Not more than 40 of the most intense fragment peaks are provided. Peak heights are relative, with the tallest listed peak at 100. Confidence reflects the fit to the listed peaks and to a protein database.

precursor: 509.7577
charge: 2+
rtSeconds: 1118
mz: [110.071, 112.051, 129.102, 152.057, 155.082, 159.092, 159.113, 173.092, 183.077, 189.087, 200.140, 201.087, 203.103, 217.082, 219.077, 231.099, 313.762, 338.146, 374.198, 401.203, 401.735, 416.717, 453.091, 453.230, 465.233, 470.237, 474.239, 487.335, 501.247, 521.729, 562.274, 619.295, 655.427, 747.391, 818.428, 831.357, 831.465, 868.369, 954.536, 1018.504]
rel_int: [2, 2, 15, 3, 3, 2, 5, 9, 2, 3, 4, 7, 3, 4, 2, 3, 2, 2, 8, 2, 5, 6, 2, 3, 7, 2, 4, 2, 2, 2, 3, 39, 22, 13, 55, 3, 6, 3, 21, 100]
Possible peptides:
* AEAKGNRSW, 0.99
PTMs: none
Elemental formula: C43H67N15O14
Matched intensity: 66%
Cleavages seen: 5 of 8
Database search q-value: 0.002
Precursor neutral mass: 1017.501 Da
Fragment annotation: 1018.504 precursor, 818.428 y7, 619.295 y5, 747.391 y6, 173.092 a2, 374.198 y6^2, 201.087 b2, 465.233 y8-H2O^2, 474.239 y8^2, 562.274 y4, 501.247 precursor-NH3^2, 401.203 y7-NH3^2, 183.077 b2-H2O, 159.092 imm(W)

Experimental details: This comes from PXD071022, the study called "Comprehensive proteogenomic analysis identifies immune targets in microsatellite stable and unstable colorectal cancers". Organism: Homo sapiens. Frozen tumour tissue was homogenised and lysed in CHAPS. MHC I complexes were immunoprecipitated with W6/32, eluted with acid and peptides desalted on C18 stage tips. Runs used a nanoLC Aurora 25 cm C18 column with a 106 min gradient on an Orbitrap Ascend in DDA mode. The sample: material: primary tumor tissue (sigmoid colon); clinical group: colon adenocarcinoma; extract: HLA class I peptides (W6/32 immunoprecipitation). No protease was added before measurement. Mass spectrometer: Orbitrap Ascend.